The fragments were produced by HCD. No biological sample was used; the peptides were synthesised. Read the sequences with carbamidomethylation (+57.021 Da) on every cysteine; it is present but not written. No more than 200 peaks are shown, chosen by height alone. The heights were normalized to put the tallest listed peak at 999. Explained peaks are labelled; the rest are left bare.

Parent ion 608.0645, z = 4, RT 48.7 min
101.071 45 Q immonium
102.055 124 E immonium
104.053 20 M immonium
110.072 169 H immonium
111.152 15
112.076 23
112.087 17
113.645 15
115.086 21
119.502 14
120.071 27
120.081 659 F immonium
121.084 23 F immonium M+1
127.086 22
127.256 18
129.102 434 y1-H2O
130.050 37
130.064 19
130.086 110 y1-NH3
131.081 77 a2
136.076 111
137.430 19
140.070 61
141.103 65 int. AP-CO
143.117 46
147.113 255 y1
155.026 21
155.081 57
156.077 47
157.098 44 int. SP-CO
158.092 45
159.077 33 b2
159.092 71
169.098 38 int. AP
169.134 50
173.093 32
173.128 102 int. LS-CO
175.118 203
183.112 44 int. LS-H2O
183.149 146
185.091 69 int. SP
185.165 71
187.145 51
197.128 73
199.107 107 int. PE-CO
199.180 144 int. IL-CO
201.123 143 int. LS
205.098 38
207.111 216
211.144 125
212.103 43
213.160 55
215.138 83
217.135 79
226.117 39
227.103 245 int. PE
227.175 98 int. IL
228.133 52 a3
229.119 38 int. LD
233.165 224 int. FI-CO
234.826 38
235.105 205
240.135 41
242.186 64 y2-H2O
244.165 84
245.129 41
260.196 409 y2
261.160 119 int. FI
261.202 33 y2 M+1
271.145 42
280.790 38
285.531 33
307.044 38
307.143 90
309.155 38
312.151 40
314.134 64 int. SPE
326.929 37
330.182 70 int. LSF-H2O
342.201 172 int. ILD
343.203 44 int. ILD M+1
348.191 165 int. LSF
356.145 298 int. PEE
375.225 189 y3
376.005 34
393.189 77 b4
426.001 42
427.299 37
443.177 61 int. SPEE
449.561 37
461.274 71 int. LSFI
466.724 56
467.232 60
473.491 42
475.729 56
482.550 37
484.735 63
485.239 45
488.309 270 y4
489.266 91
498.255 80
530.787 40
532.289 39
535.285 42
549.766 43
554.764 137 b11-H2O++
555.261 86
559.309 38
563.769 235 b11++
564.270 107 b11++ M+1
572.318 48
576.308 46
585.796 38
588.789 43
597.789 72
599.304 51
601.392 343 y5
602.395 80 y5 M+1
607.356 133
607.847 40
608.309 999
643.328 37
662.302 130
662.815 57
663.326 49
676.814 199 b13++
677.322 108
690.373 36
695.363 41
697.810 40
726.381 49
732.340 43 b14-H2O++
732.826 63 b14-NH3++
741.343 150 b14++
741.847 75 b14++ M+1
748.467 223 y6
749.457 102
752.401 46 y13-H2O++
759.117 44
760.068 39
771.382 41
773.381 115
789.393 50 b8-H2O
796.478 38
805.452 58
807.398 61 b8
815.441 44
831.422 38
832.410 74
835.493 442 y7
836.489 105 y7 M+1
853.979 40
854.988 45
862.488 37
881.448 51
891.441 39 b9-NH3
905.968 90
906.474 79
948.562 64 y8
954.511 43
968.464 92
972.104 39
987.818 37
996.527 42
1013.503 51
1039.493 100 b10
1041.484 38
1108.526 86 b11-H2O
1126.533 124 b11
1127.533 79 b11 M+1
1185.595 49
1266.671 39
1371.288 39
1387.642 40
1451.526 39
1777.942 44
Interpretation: SAPHGKTQTMSPEELSFILDLK
Match probability: 99%
Close rivals: nothing close
Modifications: none
Molecular formula: C107H173N27O35S
Error: -0.8 ppm
Order taken from the database: S1-A2, P3-H4, G5-Q8, T9-M10, P12-E13